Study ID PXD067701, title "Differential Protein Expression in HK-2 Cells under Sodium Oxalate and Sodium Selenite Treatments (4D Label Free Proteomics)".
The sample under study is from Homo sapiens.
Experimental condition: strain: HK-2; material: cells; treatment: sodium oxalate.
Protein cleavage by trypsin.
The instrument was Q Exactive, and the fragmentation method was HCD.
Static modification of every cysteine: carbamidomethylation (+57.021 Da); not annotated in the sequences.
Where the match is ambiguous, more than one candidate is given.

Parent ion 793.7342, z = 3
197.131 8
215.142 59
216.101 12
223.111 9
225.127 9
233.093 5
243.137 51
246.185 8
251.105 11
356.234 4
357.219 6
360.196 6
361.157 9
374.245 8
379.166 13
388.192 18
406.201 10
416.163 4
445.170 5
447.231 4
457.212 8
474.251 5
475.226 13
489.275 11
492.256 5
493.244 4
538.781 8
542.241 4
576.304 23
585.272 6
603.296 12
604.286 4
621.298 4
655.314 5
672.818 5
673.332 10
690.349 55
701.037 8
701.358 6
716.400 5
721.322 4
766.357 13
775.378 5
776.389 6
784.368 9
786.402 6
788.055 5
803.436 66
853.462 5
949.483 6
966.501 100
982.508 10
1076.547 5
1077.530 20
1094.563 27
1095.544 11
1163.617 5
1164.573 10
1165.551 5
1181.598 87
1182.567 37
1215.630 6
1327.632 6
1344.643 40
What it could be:
1) DYHMERPLLNQEHLEELGR, uncertain
Fragment assignments:
251.105: a2
416.163: b3
604.286: y10-NH3²⁺
716.400: y6
788.055: p-NH3³⁺
853.462: y7
982.508: y8